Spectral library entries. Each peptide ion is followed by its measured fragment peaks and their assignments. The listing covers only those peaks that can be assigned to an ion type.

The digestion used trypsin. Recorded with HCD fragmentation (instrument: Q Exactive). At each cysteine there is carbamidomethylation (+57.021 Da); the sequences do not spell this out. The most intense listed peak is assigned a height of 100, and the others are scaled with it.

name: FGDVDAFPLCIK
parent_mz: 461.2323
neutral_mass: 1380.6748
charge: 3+
masses: [120.0808, 129.1021, 130.0860, 133.0429, 147.1125, 183.1488, 187.0712, 187.1075, 191.1176, 211.1437, 215.1023, 219.1124, 246.1264, 260.1964, 274.1213, 286.1391, 315.6852, 320.1234, 334.1389, 371.1739, 387.1500, 420.2266, 484.2579, 516.2083, 533.3103, 534.2187, 605.2545, 630.3629]
heights: [100, 3, 2, 2, 4, 5, 2, 2, 2, 5, 3, 2, 5, 2, 4, 2, 10, 7, 2, 13, 1, 8, 2, 2, 6, 3, 2, 18]
annotation: ["imm(F)", "y1-H2O", "y1-NH3", "imm(C(cam))", "y1", "internal PL-CO", "internal DA", "internal DV-CO", "internal AF-CO", "internal PL", "internal DV", "internal AF", "internal LC-CO", "y2", "internal LC", "internal VDA", "y5++", "b3", "internal DAF", "internal PLC", "internal GDVD", "y3", "internal PLCI", "b5-H2O", "y4", "b5", "b6", "y5"]
ID confidence: 99%

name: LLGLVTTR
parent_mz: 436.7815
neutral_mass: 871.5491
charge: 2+
masses: [72.0813, 86.0968, 143.1177, 158.0922, 171.1124, 175.1186, 199.1801, 227.1748, 259.1394, 270.1803, 276.1659, 284.1963, 360.1880, 377.2133, 476.2815, 589.3646, 646.3866, 759.4705]
heights: [10, 100, 2, 1, 3, 6, 45, 12, 1, 1, 1, 8, 2, 5, 9, 2, 45, 6]
annotation: ["imm(V)", "imm(L/I)", "internal LG-CO", "y1-NH3", "internal LG", "y1", "a2", "b2", "y2-NH3", "internal GLV", "y2", "b3", "y3-NH3", "y3", "y4", "y5", "y6", "y7"]
ID confidence: 99%